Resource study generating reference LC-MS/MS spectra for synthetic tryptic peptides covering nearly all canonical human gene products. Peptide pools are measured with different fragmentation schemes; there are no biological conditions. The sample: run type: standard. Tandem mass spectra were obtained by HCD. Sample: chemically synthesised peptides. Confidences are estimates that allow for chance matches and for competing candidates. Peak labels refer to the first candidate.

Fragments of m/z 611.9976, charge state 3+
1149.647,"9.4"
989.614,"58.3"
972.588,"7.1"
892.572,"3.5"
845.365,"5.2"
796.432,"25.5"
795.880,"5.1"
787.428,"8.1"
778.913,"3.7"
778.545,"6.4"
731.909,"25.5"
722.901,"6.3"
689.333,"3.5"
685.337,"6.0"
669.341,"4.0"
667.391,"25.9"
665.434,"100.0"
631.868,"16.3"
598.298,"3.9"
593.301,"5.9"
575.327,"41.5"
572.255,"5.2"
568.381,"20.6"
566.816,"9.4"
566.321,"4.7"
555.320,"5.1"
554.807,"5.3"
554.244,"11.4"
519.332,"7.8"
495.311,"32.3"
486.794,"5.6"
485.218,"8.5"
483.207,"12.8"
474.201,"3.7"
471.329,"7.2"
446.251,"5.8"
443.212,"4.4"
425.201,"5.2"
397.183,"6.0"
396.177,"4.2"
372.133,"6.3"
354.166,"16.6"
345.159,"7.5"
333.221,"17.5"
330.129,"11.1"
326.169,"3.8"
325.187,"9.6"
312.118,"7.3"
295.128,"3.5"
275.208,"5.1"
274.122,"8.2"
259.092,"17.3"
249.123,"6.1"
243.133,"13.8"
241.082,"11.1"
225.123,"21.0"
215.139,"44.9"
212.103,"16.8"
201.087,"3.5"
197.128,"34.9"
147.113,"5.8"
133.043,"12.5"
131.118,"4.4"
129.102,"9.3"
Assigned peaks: 147.113 -> y1+ | 275.208 -> y2+ | 471.329 -> y4+ | 568.381 -> y5+ | 665.434 -> y6+ | 333.221 -> y6++ | 989.614 -> y9+ | 495.311 -> y9++ | 1149.647 -> y10+ | 575.327 -> y10++ | 631.868 -> y11++ | 667.391 -> y12++ | 731.909 -> y13++ | 796.432 -> y14++ | 243.133 -> b2+ | 572.255 -> b5+ | 685.337 -> b6+ | 845.365 -> b7+ | 129.102 -> y1-H2O+ | 972.588 -> y9-NH3+ | 486.794 -> y9-NH3++ | 566.816 -> y10-NH3++ | 722.901 -> y13-H2O++ | 787.428 -> y14-H2O++ | 225.123 -> b2-H2O+ | 354.166 -> b3-H2O+ | 483.207 -> b4-H2O+ | 554.244 -> b5-H2O+ | 215.139 -> a2+ | 197.128 -> int PV | 201.087 -> int EA | 212.103 -> int PN | 241.082 -> int EE-H2O | 259.092 -> int EE | 274.122 -> int LC[Carbamidomethyl] | 312.118 -> int EEA-H2O | 325.187 -> int PNL | 330.129 -> int EEA | 345.159 -> int ALC[Carbamidomethyl] | 372.133 -> int C[Carbamidomethyl]PN | 443.212 -> int LEEA | 474.201 -> int EALC[Carbamidomethyl] | 485.218 -> int LC[Carbamidomethyl]PN | 519.332 -> int PPPVK | 133.043 -> immonium C(cam)
Leading candidate: ELEEALC[Carbamidomethyl]PNLPPPVKK (almost certain)
Mods: carbamidomethylation on C7; Molecular formula: C82H136N20O25S; Precursor error: +0.2 ppm; Matched intensity: 89%; Bonds covered: 11 of 15; Residues the ladder does not order: E1-L2, P8-L10, P13-V14